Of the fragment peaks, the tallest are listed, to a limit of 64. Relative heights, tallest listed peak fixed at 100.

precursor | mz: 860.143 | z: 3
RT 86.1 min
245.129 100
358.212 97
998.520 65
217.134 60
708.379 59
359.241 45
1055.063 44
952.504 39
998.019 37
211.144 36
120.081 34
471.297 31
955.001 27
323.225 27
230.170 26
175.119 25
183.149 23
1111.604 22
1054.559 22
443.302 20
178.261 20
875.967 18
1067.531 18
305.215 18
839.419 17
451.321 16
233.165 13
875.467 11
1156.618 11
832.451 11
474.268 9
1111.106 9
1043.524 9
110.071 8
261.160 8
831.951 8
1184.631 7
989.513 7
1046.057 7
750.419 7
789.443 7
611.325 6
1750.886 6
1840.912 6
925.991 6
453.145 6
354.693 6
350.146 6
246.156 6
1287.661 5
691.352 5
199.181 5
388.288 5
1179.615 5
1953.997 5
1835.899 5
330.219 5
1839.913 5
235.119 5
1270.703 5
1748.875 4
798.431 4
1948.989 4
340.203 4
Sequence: IPFLLSGTSYK(tmtpro)DLMPHDLAR (prob. 99%)
Modifications: a TMTpro tag on K11
Theoretical neutral mass: 2577.3950 Da
Intensity explained: 82%
Bonds covered: 17 of 19
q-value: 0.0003
From protein: Trifunctional enzyme subunit beta, mitochondrial (Hadhb, Q99JY0)
Protein's organism: Mus musculus
What each peak is:
110.071: immonium H
120.081: immonium F
175.119: y(1)
183.149: a(2)
211.144: b(2)
217.134: int PF-CO
233.165: int FL-CO
235.119: int PH
245.129: int PF
246.156: y(2)
261.160: int FL
305.215: tag ion
330.219: a(3)
340.203: b(3)-H2O
350.146: int PHD
354.693: y(6)++
358.212: b(3)
359.241: y(3)
443.302: a(4)
471.297: b(4)
474.268: y(4)
611.325: y(5)
691.352: y(6)-NH3
708.379: y(6)
750.419: y(10)++
798.431: int SYK(tmtpro)D
831.951: y(11)++
832.451: y(11)++ iso1
839.419: y(7)
875.467: y(12)++
875.967: y(12)++ iso1
925.991: y(13)++
952.504: y(8)
989.513: y(15)-NH3++
998.019: y(15)++
998.520: y(15)++ iso1
1054.559: y(16)++
1055.063: y(16)++ iso1
1067.531: y(9)
1111.106: y(17)++
1111.604: y(17)++ iso1
1184.631: y(18)++

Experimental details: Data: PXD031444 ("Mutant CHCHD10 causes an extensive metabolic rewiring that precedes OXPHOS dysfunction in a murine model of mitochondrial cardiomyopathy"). organism=Mus musculus. Digestion protease: trypsin. Tandem mass spectra were obtained on Orbitrap Fusion Lumos by means of HCD fragmentation.